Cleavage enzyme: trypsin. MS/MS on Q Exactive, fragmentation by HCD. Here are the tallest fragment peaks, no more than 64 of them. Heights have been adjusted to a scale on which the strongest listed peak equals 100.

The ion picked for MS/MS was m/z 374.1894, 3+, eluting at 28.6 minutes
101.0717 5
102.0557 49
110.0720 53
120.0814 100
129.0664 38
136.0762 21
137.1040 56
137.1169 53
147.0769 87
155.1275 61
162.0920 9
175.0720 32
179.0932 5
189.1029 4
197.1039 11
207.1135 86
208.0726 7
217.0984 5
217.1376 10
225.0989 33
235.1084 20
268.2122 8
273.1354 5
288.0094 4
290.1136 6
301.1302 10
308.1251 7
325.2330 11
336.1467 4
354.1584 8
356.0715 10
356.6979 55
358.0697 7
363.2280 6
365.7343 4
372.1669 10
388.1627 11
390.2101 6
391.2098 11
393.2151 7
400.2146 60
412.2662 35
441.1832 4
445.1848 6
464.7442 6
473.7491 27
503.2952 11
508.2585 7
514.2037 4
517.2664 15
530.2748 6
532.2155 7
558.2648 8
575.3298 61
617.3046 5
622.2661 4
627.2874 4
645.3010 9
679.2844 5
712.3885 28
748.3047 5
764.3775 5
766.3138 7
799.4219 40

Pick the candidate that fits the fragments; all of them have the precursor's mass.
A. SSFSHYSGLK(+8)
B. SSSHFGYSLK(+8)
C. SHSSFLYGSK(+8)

SSFSHYSGLK(+8), labeled A. b and y ion matches: 12 for A, 7 for B and 4 for C.

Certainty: 0.99
Peak identities: 110.0720 -> Imm-H, 120.0814 -> Imm-F, 136.0762 -> Imm-Y, 137.1169 -> y1-H2O, 147.0769 -> a2, 155.1275 -> y1, 175.0720 -> b2, 197.1039 -> int SH-CO, 207.1135 -> int SF-CO, 217.0984 -> int SF-H2O, 225.0989 -> int SH, 235.1084 -> int SF, 268.2122 -> y2, 273.1354 -> int HY-CO, 290.1136 -> int YSG-H2O, 301.1302 -> int HY, 308.1251 -> int YSG, 325.2330 -> y3, 354.1584 -> int FSH-H2O, 356.6979 -> y6²⁺, 372.1669 -> int FSH, 388.1627 -> int SHY, 391.2098 -> y7-H2O²⁺, 400.2146 -> y7²⁺, 412.2662 -> y4, 445.1848 -> int HYSG, 464.7442 -> y8-H2O²⁺, 473.7491 -> y8²⁺, 508.2585 -> y9-H2O²⁺, 517.2664 -> y9²⁺, 575.3298 -> y5, 712.3885 -> y6, 799.4219 -> y7